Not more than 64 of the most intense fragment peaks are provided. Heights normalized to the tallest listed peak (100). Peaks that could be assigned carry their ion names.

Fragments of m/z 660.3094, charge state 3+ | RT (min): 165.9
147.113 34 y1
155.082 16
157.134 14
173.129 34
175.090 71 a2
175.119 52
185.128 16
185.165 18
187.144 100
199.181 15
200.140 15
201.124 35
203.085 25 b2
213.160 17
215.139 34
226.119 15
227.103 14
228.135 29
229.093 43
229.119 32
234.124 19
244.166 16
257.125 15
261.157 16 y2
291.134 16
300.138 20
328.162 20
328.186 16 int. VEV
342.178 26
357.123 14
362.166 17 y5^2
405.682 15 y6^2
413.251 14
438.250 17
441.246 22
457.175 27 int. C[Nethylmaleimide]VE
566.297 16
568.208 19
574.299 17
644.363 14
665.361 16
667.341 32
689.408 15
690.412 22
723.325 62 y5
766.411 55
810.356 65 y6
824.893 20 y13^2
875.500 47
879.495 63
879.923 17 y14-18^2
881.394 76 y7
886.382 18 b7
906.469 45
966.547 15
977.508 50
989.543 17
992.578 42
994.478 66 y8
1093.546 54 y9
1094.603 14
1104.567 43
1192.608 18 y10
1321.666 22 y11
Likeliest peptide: AMQC[Nethylmaleimide]VEVVLASPC[Nethylmaleimide]HNK
Reliability: 0.99
PTMs: N-ethylmaleimide on C4 and N-ethylmaleimide on C13
Elemental formula: C84H135N23O26S3
Calculated mass: 1977.9111 Da
Error: -2.4 ppm
Share of listed intensity explained: 34%
Bond coverage: 11 of 15
Precursor neutral mass: 1977.906 Da
Residues whose order the peaks leave open: A1-M2, C4-V5, P12-H14

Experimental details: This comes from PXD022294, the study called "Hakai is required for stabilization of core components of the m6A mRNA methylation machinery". The biological source of the sample is Drosophila melanogaster. The sample: strain: S2R+; material: cells; genotype: control knockdown (lacZ dsRNA). Protease: trypsin. The instrument in this experiment was Q Exactive Plus; ions were fragmented by HCD.